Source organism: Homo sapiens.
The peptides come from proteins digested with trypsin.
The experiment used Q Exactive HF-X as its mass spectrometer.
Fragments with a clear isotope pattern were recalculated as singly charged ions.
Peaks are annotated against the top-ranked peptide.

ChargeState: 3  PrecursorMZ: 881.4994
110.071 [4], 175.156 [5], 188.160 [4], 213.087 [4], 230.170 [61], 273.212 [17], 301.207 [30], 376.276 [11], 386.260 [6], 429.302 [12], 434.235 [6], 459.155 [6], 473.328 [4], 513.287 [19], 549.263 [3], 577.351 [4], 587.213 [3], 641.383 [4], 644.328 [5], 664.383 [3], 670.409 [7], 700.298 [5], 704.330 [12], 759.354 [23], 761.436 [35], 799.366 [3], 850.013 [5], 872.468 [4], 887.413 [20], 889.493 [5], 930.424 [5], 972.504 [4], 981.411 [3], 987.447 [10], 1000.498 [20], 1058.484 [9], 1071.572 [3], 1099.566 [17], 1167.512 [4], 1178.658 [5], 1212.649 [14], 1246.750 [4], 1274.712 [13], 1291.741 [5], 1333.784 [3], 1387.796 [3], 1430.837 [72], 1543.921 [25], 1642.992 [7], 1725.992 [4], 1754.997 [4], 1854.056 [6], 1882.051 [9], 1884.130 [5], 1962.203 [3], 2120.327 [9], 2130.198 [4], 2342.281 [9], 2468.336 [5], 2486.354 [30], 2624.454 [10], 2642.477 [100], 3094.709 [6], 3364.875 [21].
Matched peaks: [(376.276, "y1 +K(+229.16)"), (577.351, "y3 +SN"), (664.383, "y4 +S"), (761.436, "y5 +P"), (889.493, "y6 +Q"), (1246.750, "y7 +K(+229.16)"), (1333.784, "y8 +S"), (1430.837, "y9 +P"), (1543.921, "y10 +L"), (1642.992, "y11 +V"), (1884.130, "y13 +QL"), (2130.198, "y15 +MD"), (2342.281, "y17 +PD"), (301.207, "b1 +(+229.16)-A"), (513.287, "b3 +PD"), (644.328, "b4 +M"), (759.354, "b5 +D"), (887.413, "b6 +Q"), (1000.498, "b7 +L"), (1099.566, "b8 +V"), (1212.649, "b9 +L"), (1882.051, "b13"), (872.468, "y6-NH3"), (273.212, "a1"), (972.504, "a7"), (1071.572, "a8"), (1854.056, "a13"), (2642.477, "prec"), (213.087, "internal-PD"), (459.155, "internal-PDMD"), (587.213, "internal-PDMDQ"), (670.409, "internal-PSK(+229.16)Q"), (700.298, "internal-PDMDQL"), (230.170, "cleaved tag")]
Interpretation: (+229.16)-APDMDQLVLPSK(+229.16)QPSSNK(+229.16) (confidence 99%)
Formula: C107[13C]12H199N26[15N]3O35S; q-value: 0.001; Stretches of unproven order: P2-D3, S16-N17